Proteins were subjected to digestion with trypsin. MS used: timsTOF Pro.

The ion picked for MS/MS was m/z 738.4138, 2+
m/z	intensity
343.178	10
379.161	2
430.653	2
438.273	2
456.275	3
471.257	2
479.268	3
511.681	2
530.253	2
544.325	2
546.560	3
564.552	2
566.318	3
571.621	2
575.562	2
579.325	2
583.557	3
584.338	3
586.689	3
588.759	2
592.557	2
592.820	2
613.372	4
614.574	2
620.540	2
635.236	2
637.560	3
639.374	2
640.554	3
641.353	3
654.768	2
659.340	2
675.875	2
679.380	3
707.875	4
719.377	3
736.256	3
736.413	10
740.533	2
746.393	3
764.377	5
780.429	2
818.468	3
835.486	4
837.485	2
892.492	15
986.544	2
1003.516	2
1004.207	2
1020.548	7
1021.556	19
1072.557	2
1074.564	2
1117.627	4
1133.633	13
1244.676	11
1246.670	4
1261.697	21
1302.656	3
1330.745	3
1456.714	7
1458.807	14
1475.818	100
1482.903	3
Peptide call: TLQLQGVGYRAAAK
Est. probability: 0.99
Mods: none
Chemical formula: C65H110N20O19
Precursor error: -8.5 ppm
Matched intensity: 56%
Backbone bonds with an ion: 7 of 13
Measured neutral mass: 1474.813 Da
Order not shown by the fragments: T1-L2, Y9-K14
Ions assigned:
679.380  y6
736.413  y7
835.486  y8
892.492  y9
1020.548  y10
1133.633  y11
1261.697  y12
456.275  b4
584.338  b5
641.353  b6
719.377  y7-NH3
818.468  y8-NH3
1003.516  y10-NH3
1244.676  y12-NH3
438.273  b4-H2O
566.318  b5-H2O
780.429  b8-NH3
1475.818  precursor